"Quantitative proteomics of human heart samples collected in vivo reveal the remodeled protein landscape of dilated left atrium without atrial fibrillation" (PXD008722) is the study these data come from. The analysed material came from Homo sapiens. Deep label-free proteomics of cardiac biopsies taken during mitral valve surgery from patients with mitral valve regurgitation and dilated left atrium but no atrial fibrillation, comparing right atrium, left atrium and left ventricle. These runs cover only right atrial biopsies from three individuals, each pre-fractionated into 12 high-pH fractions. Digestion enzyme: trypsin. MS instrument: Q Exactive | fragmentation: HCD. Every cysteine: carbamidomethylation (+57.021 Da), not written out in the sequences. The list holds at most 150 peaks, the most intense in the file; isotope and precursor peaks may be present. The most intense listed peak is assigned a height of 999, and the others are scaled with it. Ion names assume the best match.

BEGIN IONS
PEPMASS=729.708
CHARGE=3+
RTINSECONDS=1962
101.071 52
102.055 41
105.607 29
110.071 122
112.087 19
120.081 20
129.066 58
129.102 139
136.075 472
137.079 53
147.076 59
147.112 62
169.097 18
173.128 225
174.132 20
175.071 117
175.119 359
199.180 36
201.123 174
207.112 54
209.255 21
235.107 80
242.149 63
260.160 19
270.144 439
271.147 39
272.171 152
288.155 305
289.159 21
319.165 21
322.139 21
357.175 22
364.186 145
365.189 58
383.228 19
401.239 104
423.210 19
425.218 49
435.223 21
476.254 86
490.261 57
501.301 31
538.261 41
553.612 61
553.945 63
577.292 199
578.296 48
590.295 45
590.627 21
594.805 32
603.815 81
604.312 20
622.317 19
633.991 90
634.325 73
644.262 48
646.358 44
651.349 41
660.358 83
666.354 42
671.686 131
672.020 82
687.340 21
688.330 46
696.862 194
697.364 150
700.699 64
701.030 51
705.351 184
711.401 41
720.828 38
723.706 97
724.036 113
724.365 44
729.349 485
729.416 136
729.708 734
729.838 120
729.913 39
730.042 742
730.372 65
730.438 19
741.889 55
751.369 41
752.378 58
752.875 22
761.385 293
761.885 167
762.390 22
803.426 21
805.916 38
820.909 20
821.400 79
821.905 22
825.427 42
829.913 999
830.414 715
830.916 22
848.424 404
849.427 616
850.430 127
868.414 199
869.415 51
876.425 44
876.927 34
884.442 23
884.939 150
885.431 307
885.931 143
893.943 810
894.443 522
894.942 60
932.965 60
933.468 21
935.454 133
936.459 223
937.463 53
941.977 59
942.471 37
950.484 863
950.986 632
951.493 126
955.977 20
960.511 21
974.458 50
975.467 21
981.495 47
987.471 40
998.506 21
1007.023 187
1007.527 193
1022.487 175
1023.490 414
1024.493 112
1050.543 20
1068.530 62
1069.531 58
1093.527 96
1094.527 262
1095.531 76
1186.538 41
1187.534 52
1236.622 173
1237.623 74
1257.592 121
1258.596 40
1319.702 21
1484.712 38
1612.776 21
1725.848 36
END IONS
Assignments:
| m/z | ion |
|---|---|
| 175.119 | y1 +R |
| 490.261 | y4 +SID |
| 577.292 | y5 +S |
| 705.351 | y6 +Q |
| 868.414 | y7 +Y |
| 981.495 | y8 +L |
| 1068.530 | y9 +S |
| 1236.622 | y11 +PA |
| 696.862 | y12^2+ +R |
| 761.385 | y13^2+ +E |
| 829.913 | y14^2+ +H |
| 893.943 | y15^2+ +Q |
| 950.484 | y16^2+ +L |
| 633.991 | y16^3+ |
| 671.686 | y17^3+ +I |
| 1050.543 | y18^2+ +S |
| 700.699 | y18^3+ |
| 175.071 | b2 +SS |
| 288.155 | b3 +I |
| 401.239 | b4 +L |
| 666.354 | b6 +QH |
| 476.254 | b8^2+ +ER |
| 603.815 | b11^2+ +PAS |
| 1319.702 | b12 +L |
| 660.358 | b12^2+ |
| 741.889 | b13^2+ +Y |
| 805.916 | b14^2+ +Q |
| 849.427 | b15^2+ +S |
| 687.340 | y6-H2O |
| 688.330 | y6-NH3 |
| 752.378 | y13-H2O^2+ |
| 820.909 | y14-H2O^2+ |
| 821.400 | y14-NH3^2+ |
| 884.939 | y15-H2O^2+ |
| 885.431 | y15-NH3^2+ |
| 941.977 | y16-NH3^2+ |
| 270.144 | b3-H2O |
| 383.228 | b4-H2O |
| 594.805 | b11-H2O^2+ |
| 651.349 | b12-H2O^2+ |
| 884.442 | b16-NH3^2+ |
| 147.076 | a2 |
| 260.160 | a3 |
| 723.706 | p-H2O^3+ |
| 729.708 | p^3+ |
| 169.097 | internal-PA |
| 173.128 | internal-SI-CO |
| 201.123 | internal-SI |
| 242.149 | internal-LQ |
| 364.186 | internal-SLY |
| 423.210 | internal-HER |
| 435.223 | internal-ASLY |
| 101.071 | imm Q |
| 102.055 | imm E |
| 110.071 | imm H |
| 112.087 | imm R-NH3 |
| 136.075 | imm Y |
| 137.079 | imm Y isotope |
| 174.132 | internal-SI-CO isotope |
| 271.147 | b3-H2O isotope |
| 289.159 | b3 isotope |
| 365.189 | internal-SLY isotope |
| 578.296 | y5 isotope |
| 604.312 | b11^2+ isotope |
| 634.325 | y16^3+ isotope |
| 672.020 | y17^3+ isotope |
| 697.364 | y12^2+ isotope |
| 701.030 | y18^3+ isotope |
| 724.036 | p-H2O^3+ isotope |
| 724.365 | p-H2O^3+ 2nd isotope |
| 730.042 | p^3+ isotope |
| 730.372 | p^3+ 2nd isotope |
| 752.875 | y13-H2O^2+ isotope |
| 761.885 | y13^2+ isotope |
| 762.390 | y13^2+ 2nd isotope |
| 821.905 | y14-NH3^2+ isotope |
| 830.414 | y14^2+ isotope |
| 830.916 | y14^2+ 2nd isotope |
| 869.415 | y7 isotope |
| 885.931 | y15-NH3^2+ isotope |
| 894.443 | y15^2+ isotope |
| 894.942 | y15^2+ 2nd isotope |
| 942.471 | y16-NH3^2+ isotope |
| 950.986 | y16^2+ isotope |
| 951.493 | y16^2+ 2nd isotope |
| 1069.531 | y9 isotope |
| 1237.623 | y11 isotope |
Suggested sequence: SSILQHERPASLYQSSIDR
Confidence: firm, 99%
Close rivals: n/a
Modifications: none
Chemical formula: C93H151N29O32
Matched intensity: 73%
Bonds covered: 15 of 18
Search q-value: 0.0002
Species: Homo sapiens
Neutral mass: 2186.102 Da
Order taken from the database: P9-A10, S16-D18